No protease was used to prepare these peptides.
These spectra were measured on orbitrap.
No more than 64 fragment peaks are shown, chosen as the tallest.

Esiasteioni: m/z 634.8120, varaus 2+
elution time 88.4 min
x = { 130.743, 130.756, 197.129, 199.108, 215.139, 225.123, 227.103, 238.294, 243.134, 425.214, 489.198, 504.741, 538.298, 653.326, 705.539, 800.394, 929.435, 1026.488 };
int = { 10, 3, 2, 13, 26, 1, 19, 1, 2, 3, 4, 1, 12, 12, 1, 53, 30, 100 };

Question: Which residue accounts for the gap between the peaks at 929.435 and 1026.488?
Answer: The peaks are 97.053 apart, matching proline (P) with residue mass 97.053.

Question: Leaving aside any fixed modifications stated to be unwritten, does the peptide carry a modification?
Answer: No reportable modification.

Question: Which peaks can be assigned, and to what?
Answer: 425.214 -> y3, 538.298 -> y4, 653.326 -> y5, 800.394 -> y6, 929.435 -> y7, 1026.488 -> y8, 243.134 -> b2, 504.741 -> y8-H2O^2, 225.123 -> b2-H2O, 215.139 -> a2, 199.108 -> internal-PE-CO, 227.103 -> internal-PE, 489.198 -> internal-PEFD

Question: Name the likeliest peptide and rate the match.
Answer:
* EIPEFDLSRY (99%)